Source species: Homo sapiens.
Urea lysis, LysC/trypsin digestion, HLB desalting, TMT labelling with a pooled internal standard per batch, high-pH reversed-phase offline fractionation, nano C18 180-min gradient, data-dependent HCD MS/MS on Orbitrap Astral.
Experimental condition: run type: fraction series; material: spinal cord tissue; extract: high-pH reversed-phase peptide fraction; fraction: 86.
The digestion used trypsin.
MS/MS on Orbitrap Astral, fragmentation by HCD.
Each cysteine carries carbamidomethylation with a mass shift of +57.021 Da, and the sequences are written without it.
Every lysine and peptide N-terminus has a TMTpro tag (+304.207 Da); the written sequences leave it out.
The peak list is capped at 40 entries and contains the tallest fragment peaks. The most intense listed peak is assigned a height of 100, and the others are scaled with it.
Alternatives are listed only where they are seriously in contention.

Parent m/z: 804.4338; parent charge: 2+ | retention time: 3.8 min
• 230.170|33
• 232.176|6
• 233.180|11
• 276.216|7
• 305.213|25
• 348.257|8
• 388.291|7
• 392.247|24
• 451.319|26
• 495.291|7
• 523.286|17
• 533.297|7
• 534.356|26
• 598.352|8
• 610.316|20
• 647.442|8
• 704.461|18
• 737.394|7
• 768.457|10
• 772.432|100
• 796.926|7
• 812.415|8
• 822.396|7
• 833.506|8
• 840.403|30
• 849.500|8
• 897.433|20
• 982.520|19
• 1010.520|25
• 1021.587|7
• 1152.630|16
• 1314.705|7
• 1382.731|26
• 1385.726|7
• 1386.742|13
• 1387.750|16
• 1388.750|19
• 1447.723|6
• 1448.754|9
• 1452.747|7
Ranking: {"SMSTEGLM[+15.9949]K": "near certain"}
Modified residues: oxidation on M8; Molecular formula: C55[13C]14H120N12[15N]4O22S2; Calculated mass: 1606.8556 Da; Bond coverage: 7 of 8; Protein: Citrate synthase, mitochondrial (CS, O75390); Protein's organism: Homo sapiens
Matched peaks:
772.432 prec-CH4SO 2+
840.403 b5
534.356 y2-CH4SO
451.319 y1
305.213 tag ion
1010.520 b7
392.247 b1
897.433 b6
610.316 b3
982.520 a7
704.461 y4-CH4SO
523.286 b2
1152.630 y8-CH4SO
768.457 y4
598.352 y2
833.506 y5-CH4SO
812.415 a5
647.442 y3-CH4SO
495.291 a2
822.396 b5-H2O
1021.587 y7-CH4SO